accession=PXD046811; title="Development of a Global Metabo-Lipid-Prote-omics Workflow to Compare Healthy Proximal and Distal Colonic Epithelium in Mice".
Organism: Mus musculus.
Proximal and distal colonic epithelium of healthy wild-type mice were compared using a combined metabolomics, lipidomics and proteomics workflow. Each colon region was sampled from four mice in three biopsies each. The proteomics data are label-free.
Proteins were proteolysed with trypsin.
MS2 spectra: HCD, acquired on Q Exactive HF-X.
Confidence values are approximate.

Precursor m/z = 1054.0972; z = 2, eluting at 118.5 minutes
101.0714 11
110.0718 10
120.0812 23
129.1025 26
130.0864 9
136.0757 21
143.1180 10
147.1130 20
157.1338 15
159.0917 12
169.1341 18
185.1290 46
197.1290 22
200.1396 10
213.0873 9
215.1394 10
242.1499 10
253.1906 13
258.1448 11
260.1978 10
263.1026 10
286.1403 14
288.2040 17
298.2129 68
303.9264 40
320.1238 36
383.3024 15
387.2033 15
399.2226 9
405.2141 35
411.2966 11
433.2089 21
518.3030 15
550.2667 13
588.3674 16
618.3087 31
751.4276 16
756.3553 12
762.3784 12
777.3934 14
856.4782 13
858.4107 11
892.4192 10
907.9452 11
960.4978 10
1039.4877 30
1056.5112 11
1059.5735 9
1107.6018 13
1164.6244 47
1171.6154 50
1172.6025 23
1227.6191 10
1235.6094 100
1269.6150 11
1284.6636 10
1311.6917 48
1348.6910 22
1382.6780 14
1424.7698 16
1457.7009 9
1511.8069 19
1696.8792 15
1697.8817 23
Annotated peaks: 147.1130 y1, 260.1978 y2, 588.3674 y5, 751.4276 y6, 1107.6018 y9, 1164.6244 y10, 1311.6917 y11, 1424.7698 y12, 1511.8069 y13, 1696.8792 y15, 185.1290 b2, 298.2129 b3, 411.2966 b4, 129.1025 y1-H2O, 130.0864 y1-NH3, 157.1338 a2, 383.3024 a4, 405.2141 internal SLFG, 101.0714 imm. Q, 120.0812 imm. F, 136.0757 imm. Y, 1697.8817 y15 isotope
Proposed sequence: LALIGQSLFGQEVYSQLLK
How sure: 99%
Modifications: none; Formula: C98H159N23O28; Theoretical neutral mass: 2106.1725 Da; Bonds covered: 12 of 18; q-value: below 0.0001; Source protein: Mitochondrial 10-formyltetrahydrofolate dehydrogenase (Aldh1l2, Q8K009); Position in protein: 25-43; Neutral mass: 2106.180 Da